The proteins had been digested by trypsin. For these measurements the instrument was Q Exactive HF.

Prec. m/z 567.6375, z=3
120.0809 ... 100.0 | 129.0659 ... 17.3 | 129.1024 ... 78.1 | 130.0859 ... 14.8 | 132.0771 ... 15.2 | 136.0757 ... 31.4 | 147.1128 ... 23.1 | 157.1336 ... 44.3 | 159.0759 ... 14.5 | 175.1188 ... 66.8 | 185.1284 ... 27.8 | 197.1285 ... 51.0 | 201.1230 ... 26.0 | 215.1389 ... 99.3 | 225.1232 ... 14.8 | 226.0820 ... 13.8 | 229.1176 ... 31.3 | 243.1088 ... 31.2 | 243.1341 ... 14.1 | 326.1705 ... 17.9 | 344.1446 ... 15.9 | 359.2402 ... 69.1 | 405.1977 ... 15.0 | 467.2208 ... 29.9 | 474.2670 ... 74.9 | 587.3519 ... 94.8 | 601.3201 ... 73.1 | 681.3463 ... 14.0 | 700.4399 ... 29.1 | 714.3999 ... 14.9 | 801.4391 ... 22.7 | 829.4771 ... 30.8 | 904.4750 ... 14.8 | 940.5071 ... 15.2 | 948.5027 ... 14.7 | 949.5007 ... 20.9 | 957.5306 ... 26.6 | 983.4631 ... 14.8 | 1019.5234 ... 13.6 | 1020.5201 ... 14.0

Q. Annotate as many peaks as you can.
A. 175.1188 [y1 +R] | 359.2402 [y3 +AI] | 474.2670 [y4 +D] | 587.3519 [y5 +L] | 700.4399 [y6 +I] | 829.4771 [y7 +E] | 957.5306 [y8 +Q] | 243.1341 [b2 +EI] | 940.5071 [y8-NH3] | 225.1232 [b2-H2O] | 467.2208 [b4-H2O] | 983.4631 [b8-H2O] | 215.1389 [a2] | 157.1336 [int. AI-CO] | 185.1284 [int. AI] | 201.1230 [int. LD-CO] | 229.1176 [int. LD] | 243.1088 [int. NQ]

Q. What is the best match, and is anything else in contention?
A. EINQMKQEILDAIR
Confidence: secure, 99%
Runners-up: none

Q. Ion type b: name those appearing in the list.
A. b2.

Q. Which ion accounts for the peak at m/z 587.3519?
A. The peak at m/z 587.3519 is assigned to y5, which represents the last 5 residues (LDAIR), charge 1+.